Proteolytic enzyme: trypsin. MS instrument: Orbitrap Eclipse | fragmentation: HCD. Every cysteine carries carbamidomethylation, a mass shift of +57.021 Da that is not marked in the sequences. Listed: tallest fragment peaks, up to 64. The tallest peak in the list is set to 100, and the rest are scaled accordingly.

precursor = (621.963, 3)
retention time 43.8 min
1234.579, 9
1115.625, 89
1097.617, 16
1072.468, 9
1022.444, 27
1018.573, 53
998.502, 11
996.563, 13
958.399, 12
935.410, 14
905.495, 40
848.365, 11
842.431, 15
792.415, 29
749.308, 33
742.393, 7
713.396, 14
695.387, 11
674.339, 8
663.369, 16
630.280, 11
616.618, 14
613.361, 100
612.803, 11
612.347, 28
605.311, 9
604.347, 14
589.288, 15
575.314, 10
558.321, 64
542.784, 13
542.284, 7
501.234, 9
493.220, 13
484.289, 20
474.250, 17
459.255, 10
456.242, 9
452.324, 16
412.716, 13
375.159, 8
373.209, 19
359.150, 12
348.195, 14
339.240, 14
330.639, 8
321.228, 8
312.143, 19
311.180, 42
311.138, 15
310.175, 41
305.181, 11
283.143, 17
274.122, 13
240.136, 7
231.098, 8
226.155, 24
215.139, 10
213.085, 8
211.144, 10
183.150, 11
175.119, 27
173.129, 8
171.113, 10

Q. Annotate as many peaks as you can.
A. y3 +PEK 373.21; y4 +T 474.25; y5 +D 589.29; y6 +C 749.31; y6²⁺ 375.16; y7 +V 848.37; y8 +S 935.41; y9 +S 1022.44; b4 484.29; b5 +Q 612.35; b6 +T 713.40; b7 +E 842.43; y4-H2O 456.24; b6-H2O 695.39; b6-H2O²⁺ 348.20; b7-H2O²⁺ 412.72; b9-H2O 998.50

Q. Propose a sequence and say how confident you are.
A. RLDVQTESSVCDTPEK
ID confidence: almost certain, 99%

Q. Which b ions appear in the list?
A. b4, b5, b6 and b7.